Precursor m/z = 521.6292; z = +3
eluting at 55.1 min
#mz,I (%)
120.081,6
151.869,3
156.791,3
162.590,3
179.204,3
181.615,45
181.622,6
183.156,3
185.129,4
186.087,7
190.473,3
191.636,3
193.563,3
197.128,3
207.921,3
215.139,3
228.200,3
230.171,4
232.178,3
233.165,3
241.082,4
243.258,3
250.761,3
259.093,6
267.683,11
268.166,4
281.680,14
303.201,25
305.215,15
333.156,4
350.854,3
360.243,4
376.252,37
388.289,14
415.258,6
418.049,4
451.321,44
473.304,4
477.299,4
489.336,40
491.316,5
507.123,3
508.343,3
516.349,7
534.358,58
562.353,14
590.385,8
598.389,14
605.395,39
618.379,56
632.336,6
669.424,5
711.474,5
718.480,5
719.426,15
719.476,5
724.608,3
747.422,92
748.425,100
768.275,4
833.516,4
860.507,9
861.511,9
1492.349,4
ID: [TMTpro]-ALEELAT[Phospho]K[TMTpro]
ID confidence: 99%
Modified residues: a TMTpro tag on the N-terminus, phosphorylation on T7 and a TMTpro tag on K8
Chemical formula: C54[13C]14H118N11[15N]4O23P
Theoretical neutral mass: 1561.8614 Da
Bond coverage: 7 of 7
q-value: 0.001
Species: Mus musculus
Neutral mass: 1561.866 Da
Marked peaks: 185.129: internal-LA | 241.082: internal-EE-H2O | 259.093: internal-EE | 267.683: y(2)-H3PO4^2 | 303.201: y(3)-H3PO4^2 | 305.215: whole tag | 376.252: b(1) | 451.321: y(1) | 489.336: b(2) | 534.358: y(2)-H3PO4 | 590.385: a(3) | 605.395: y(3)-H3PO4 | 618.379: b(3) | 632.336: y(2) | 718.480: y(4)-H3PO4 | 719.426: a(4) | 747.422: b(4) | 860.507: b(5) | 861.511: b(5) 13C

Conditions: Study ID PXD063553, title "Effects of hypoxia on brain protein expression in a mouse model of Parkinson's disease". Organism of origin: Mus musculus. Substantia nigra lysed in urea/SDS EPPS buffer, reduced, alkylated, SP3 cleanup, Lys-C/trypsin digestion, TMTpro labelling and pooling; Fe-NTA phosphopeptide enrichment, flow-through for total proteome with basic reversed-phase fractionation; Orbitrap Fusion Lumos/Eclipse LC-MS/MS. Sample conditions: strain: C57BL/6J; material: substantia nigra; extract: phosphopeptide enrichment (Fe-NTA); method: TMTpro multiplex, Orbitrap LC-MS/MS; mixed conditions: alpha-synuclein monomer or preformed fibril injection, normoxia (21% oxygen) or hypoxia (11% oxygen). The protease used was trypsin. How were the ions fragmented? By HCD.